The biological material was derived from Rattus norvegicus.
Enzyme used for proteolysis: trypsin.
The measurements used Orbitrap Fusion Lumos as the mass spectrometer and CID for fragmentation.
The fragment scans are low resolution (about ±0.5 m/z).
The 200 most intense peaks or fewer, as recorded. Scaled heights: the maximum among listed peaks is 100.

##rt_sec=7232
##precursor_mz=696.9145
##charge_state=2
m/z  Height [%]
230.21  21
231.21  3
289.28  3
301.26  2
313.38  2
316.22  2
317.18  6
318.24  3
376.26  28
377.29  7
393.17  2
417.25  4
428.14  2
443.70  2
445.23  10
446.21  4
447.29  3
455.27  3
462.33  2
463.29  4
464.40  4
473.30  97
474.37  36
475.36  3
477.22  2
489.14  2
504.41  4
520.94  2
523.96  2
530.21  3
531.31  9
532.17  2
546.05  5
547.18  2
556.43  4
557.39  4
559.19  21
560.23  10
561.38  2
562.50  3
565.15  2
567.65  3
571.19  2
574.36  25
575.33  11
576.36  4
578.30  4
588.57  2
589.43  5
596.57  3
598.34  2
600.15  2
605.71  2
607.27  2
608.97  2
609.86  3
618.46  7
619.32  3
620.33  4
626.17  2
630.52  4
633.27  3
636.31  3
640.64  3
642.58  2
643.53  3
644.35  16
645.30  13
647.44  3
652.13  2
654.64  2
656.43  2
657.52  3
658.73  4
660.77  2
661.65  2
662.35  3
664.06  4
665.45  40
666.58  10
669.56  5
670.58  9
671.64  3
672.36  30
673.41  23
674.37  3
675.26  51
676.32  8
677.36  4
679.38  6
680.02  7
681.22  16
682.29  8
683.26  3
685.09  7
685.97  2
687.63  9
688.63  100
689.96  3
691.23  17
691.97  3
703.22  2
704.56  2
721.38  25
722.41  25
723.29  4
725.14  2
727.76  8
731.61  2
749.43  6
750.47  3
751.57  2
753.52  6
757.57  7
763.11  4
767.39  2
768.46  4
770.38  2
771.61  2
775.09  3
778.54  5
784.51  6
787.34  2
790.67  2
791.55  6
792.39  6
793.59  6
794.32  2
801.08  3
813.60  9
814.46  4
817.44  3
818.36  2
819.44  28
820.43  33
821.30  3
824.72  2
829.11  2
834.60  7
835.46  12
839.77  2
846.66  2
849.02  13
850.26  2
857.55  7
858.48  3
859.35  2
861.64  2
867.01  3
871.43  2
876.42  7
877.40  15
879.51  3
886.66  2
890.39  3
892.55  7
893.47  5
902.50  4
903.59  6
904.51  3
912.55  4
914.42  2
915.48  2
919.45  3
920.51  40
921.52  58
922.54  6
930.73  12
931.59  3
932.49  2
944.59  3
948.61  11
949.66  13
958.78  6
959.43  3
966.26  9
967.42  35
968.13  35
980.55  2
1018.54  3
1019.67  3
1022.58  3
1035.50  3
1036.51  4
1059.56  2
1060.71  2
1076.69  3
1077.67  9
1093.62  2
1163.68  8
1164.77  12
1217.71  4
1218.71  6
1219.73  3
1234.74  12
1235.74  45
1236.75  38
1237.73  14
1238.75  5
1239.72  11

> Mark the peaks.
376.26 → y1 +K(tmt)
473.30 → y2 +P
574.36 → y3 +T
721.38 → y4 +F
834.60 → y5 +L
948.61 → y6 +N
1076.69 → y7 +Q
317.18 → b1 +(tmt)-S
445.23 → b2 +Q
559.19 → b3 +N
672.36 → b4 +L
819.44 → b5 +F
920.51 → b6 +T
455.27 → y2-H2O
817.44 → y5-NH3
1059.56 → y7-NH3
902.50 → b6-H2O
289.28 → a1
417.25 → a2
531.31 → a3
644.35 → a4
377.29 → y1+i
474.37 → y2+i
560.23 → b3+i
575.33 → y3+i
818.36 → y5-NH3+i
1060.71 → y7-NH3+i

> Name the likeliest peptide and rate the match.
(tmt)-SQNLFTPK(tmt) (prob. 99%)

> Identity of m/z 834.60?
mz=834.60; ion=y5; description=the last 5 residues (LFTPK), charge 1+